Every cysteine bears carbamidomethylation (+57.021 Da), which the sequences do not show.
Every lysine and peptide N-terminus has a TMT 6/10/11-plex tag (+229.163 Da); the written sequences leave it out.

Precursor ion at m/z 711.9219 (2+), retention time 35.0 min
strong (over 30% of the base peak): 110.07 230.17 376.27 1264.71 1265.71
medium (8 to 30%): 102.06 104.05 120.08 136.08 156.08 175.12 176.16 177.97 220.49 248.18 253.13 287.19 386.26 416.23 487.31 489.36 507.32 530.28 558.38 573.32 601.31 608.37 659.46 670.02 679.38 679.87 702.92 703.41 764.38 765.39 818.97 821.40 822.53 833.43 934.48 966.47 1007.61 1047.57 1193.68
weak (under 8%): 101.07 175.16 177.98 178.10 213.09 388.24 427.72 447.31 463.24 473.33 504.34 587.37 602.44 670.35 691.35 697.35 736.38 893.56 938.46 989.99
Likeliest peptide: GENAYGLLK
Estimated probability: 99%
Modifications: only the fixed ones
Molecular formula: C59[13C]8H109N13[15N]2O18
Monoisotopic mass: 1421.8284 Da
Error: +0.6 ppm
Share of listed intensity explained: 50%
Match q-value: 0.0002
Protein match: Peptide chain release factor 2 (prfB, A0A6P1ZCF1)
Order not shown by the fragments: none
Labelled peaks: 102.06: E immonium | 136.08: Y immonium | 230.17: tag ion | 287.19: b1 | 376.27: y1 | 388.24: a2 | 416.23: b2 | 489.36: y2 | 530.28: b3 | 573.32: a4 | 601.31: b4 | 602.44: y3 | 659.46: y4 | 702.92: precursor-H2O(2+) | 703.41: precursor-NH3(2+) | 736.38: a5 | 764.38: b5 | 821.40: b6 | 822.53: y5 | 893.56: y6 | 934.48: b7 | 1007.61: y7 | 1047.57: b8

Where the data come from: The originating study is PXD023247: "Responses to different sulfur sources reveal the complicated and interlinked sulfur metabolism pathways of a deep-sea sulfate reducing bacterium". Source species: Oceanidesulfovibrio marinus. Experimental condition: run type: fraction series; strain: CS1; material: cells. For digestion, trypsin was used. Acquired on Q Exactive Plus with HCD.